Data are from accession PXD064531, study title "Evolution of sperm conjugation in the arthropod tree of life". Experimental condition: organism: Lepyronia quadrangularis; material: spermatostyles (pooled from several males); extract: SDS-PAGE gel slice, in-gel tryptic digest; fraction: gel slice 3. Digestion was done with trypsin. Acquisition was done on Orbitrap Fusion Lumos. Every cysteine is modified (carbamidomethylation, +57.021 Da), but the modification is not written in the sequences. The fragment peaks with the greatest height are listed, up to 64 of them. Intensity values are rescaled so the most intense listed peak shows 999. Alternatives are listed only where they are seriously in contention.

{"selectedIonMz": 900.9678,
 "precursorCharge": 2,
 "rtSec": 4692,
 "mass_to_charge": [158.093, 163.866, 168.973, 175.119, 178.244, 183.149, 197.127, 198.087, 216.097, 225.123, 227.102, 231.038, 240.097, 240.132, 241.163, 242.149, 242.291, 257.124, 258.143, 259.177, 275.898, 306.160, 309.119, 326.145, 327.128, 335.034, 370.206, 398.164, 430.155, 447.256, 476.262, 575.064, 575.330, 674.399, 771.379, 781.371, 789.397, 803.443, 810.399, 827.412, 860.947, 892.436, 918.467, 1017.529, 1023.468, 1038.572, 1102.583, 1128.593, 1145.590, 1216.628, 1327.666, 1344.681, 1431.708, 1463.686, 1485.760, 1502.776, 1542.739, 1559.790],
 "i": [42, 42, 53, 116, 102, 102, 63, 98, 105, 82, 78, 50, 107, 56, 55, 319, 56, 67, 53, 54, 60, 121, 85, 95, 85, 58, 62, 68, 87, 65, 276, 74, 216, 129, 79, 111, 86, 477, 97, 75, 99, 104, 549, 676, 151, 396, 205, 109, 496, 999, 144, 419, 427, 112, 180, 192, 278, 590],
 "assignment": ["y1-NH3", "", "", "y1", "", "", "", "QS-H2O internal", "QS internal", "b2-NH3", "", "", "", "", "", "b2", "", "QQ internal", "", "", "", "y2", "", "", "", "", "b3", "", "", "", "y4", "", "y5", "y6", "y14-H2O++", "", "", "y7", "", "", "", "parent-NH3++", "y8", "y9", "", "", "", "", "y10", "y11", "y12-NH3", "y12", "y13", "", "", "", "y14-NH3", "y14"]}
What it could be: {"IQQSQAQVDEVVGIMR": "99%"}
PTMs: none
Monoisotopic mass: 1799.9200 Da
Error: +0.6 ppm
Explained intensity: 67%
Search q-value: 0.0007
Measured neutral mass: 1799.921 Da
Stretches of unproven order: I1-Q2, G13-I14